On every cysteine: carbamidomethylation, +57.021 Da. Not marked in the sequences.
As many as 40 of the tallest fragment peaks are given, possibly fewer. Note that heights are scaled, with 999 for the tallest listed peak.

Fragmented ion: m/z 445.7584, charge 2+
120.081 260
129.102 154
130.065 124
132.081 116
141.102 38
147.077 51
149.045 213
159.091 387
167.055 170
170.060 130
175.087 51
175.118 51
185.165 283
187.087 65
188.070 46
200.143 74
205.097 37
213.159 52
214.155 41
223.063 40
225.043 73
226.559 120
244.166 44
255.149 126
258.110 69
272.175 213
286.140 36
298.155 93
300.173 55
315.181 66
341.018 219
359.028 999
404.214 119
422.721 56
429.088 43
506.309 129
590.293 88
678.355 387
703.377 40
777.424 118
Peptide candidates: {"IVGDIFAR": "95%"}
Elemental formula: C41H67N11O11 | Calculated mass: 889.5022 Da | Explained intensity: 24% | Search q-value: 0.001 | Protein: Methionine--tRNA ligase (metG, A0ABX5QQR1) | Peptide ends: one end was not made by the enzyme | Order not fixed by the main ion series: G3-D4, I5-A7
Peak labels: 120.081 imm. F | 175.118 y1 | 185.165 a2 | 213.159 b2 | 286.140 internal-GDI | 506.309 y4 | 678.355 y6 | 777.424 y7

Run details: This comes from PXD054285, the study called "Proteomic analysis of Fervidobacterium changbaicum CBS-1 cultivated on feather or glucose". Sample source (organism): Fervidobacterium changbaicum. The sample: strain: CBS-1; genome: CP026721. Digested with trypsin. These spectra were measured on Orbitrap Exploris 480.